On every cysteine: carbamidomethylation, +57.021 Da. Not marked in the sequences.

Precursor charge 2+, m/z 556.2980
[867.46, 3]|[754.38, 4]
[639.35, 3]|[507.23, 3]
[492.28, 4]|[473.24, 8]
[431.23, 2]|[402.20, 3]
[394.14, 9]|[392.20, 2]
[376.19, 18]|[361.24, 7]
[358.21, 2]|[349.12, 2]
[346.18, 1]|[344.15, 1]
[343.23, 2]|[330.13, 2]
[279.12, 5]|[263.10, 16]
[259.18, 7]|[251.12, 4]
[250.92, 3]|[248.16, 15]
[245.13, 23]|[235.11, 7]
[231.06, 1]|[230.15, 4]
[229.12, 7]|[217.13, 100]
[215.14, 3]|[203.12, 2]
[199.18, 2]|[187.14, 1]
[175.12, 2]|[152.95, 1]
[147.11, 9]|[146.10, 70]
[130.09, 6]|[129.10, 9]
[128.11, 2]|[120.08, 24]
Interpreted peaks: 120.08: Imm-F | 129.10: y1-H2O | 130.09: y1-NH3 | 147.11: y1 | 187.14: internal-LT-CO | 215.14: internal-LT | 217.13: a2 | 229.12: internal-ID | 230.15: y2-H2O | 235.11: internal-DF-CO | 245.13: b2 | 248.16: y2 | 251.12: internal-FM-CO | 263.10: internal-DF | 279.12: internal-FM | 343.23: y3-H2O | 346.18: internal-MLT | 358.21: b3 | 361.24: y3 | 376.19: internal-FID | 392.20: internal-FML | 394.14: internal-DFM | 473.24: b4 | 492.28: y4 | 507.23: internal-IDFM | 639.35: y5 | 754.38: y6 | 867.46: y7
Leading candidate: [+26.0157]-AFIDFMLTK - probable
Modified residues: an acetaldehyde adduct on the N-terminus | Theoretical neutral mass: 1110.5784 Da | Backbone bonds with an ion: 7 of 8 | Order not fixed by the main ion series: A1-F2

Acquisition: This sample is of Treponema denticola ATCC 35405 origin. The sample: strain: ATCC 35405. Proteins were cut into peptides with trypsin. Spectra from Q Exactive.